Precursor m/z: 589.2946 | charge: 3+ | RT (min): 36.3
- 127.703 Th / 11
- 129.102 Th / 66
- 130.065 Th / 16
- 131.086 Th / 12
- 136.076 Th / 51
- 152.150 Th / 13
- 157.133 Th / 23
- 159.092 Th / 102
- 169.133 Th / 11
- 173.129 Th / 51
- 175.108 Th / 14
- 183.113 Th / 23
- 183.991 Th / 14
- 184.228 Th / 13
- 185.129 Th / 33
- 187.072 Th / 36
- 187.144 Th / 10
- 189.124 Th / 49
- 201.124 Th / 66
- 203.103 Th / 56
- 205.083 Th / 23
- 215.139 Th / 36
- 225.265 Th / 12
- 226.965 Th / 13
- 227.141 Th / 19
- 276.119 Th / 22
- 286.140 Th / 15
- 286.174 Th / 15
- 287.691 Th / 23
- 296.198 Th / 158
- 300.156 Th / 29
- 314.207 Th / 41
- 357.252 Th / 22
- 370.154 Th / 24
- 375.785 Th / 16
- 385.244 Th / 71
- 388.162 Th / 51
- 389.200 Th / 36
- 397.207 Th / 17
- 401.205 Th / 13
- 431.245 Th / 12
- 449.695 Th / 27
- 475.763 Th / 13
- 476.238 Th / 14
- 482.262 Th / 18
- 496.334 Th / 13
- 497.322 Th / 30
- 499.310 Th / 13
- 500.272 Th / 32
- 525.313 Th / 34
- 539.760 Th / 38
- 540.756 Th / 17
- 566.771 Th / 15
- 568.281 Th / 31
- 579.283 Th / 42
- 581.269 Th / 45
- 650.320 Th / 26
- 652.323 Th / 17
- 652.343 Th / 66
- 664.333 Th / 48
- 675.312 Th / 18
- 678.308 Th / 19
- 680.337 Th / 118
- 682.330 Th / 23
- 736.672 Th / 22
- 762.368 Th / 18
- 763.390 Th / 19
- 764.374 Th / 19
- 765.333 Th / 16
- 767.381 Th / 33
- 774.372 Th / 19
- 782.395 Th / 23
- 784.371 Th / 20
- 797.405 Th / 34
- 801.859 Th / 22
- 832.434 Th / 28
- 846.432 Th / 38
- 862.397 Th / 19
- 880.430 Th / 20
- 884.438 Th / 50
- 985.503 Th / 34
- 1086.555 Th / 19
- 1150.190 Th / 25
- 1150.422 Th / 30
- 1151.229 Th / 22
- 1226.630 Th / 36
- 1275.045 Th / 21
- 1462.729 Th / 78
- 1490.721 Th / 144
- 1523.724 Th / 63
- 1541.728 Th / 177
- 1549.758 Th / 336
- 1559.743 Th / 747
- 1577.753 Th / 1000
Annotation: 189.124 y2; 797.405 y7; 884.438 y8; 985.503 y9; 1086.555 y10; 581.269 b5; 680.337 b6; 1226.630 b11; 664.333 b12++; 1490.721 b13; 1577.753 b14; 476.238 b9-H2O++; 1559.743 b14-H2O; 652.343 a6; 1462.729 a13; 1549.758 a14; 173.129 internal VT-CO; 175.108 internal TT-CO; 183.113 internal VT-H2O; 201.124 internal VT; 203.103 internal TT; 389.200 internal VTTS; 136.076 imm. Y
Peptide candidates:
* SSRSYVTTSTRTYSLG (0.99)
Molecular formula: C74H120N22O28
Calculated monoisotopic mass: 1764.8642 Da
Error: -1.3 ppm
Cleavages seen: 9 of 15
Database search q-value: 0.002
Protein: Vimentin (VIM, P08670)
Measured neutral mass: 1764.862 Da
Order not shown by the fragments: S1-Y5, T10-R11, L15-G16

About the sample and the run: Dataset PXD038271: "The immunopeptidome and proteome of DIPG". The sample was taken from Homo sapiens. The sample: strain: SU-DIPG35; material: cultured cells; health: diffuse intrinsic pontine glioma; medium: tumor stem medium; extract: HLA-A2 peptide pull-down (BB7.2); method: Q Exactive Plus, nanoLC-MS/MS DDA. Take into account that no protease digestion was applied to these peptides.